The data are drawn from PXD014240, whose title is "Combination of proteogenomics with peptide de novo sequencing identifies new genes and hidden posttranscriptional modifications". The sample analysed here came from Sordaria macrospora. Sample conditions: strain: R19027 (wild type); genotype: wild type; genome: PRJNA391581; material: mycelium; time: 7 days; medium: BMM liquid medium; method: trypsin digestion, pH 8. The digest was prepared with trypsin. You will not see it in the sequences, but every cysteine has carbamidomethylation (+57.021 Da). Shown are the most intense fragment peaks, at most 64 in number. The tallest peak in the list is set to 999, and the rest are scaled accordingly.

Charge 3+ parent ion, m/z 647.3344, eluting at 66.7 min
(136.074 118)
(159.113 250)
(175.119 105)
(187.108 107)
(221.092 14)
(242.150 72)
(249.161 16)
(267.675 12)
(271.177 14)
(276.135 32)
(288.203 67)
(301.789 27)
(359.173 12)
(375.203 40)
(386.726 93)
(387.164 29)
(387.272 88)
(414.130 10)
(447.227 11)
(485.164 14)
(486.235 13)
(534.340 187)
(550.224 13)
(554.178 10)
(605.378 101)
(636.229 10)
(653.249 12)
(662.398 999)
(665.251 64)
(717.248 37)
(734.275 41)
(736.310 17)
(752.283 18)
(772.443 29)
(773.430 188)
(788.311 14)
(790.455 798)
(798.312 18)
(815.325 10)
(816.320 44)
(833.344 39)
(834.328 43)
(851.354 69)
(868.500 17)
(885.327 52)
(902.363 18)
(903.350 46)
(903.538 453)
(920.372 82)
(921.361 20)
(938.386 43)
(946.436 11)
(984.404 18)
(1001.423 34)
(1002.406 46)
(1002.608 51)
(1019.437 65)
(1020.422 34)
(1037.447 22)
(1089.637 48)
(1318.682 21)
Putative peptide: SVYGTNNDSVIQGAFVIR (very high)
Theoretical neutral mass: 1938.9799 Da
Precursor mass error: +0.7 ppm
Matched intensity: 84%
Cleavages seen: 11 of 17
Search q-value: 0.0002
From protein: Uncharacterized protein (SMACR_02671, A0A8S9A356)
Residues: 327-344
Measured neutral mass: 1938.981 Da
Specificity: one end was not made by the enzyme
Order taken from the database: S1-V2, Y3-D8
Assigned peaks:
(136.074 118) <imm Y>
(159.113 250) <a2>
(175.119 105) <y1>
(187.108 107) <b2>
(221.092 14) <internal YG>
(242.150 72) <internal IQ>
(249.161 16) <unassigned>
(267.675 12) <y4 2+>
(271.177 14) <y2-NH3>
(276.135 32) <internal GAF>
(288.203 67) <y2>
(301.789 27) <unassigned>
(359.173 12) <unassigned>
(375.203 40) <internal GAFV>
(386.726 93) <unassigned>
(387.164 29) <internal GTNN>
(387.272 88) <y3>
(414.130 10) <unassigned>
(447.227 11) <unassigned>
(485.164 14) <unassigned>
(486.235 13) <unassigned>
(534.340 187) <y4>
(550.224 13) <unassigned>
(554.178 10) <unassigned>
(605.378 101) <y5>
(636.229 10) <unassigned>
(653.249 12) <unassigned>
(662.398 999) <y6>
(665.251 64) <unassigned>
(717.248 37) <unassigned>
(734.275 41) <unassigned>
(736.310 17) <unassigned>
(752.283 18) <unassigned>
(772.443 29) <unassigned>
(773.430 188) <y7-NH3>
(788.311 14) <unassigned>
(790.455 798) <y7>
(798.312 18) <unassigned>
(815.325 10) <unassigned>
(816.320 44) <unassigned>
(833.344 39) <b8-H2O>
(834.328 43) <b8-NH3>
(851.354 69) <b8>
(868.500 17) <unassigned>
(885.327 52) <unassigned>
(902.363 18) <unassigned>
(903.350 46) <unassigned>
(903.538 453) <y8>
(920.372 82) <b9-H2O>
(921.361 20) <b9-NH3>
(938.386 43) <b9>
(946.436 11) <unassigned>
(984.404 18) <unassigned>
(1001.423 34) <unassigned>
(1002.406 46) <unassigned>
(1002.608 51) <y9>
(1019.437 65) <b10-H2O>
(1020.422 34) <b10-NH3>
(1037.447 22) <b10>
(1089.637 48) <y10>
(1318.682 21) <unassigned>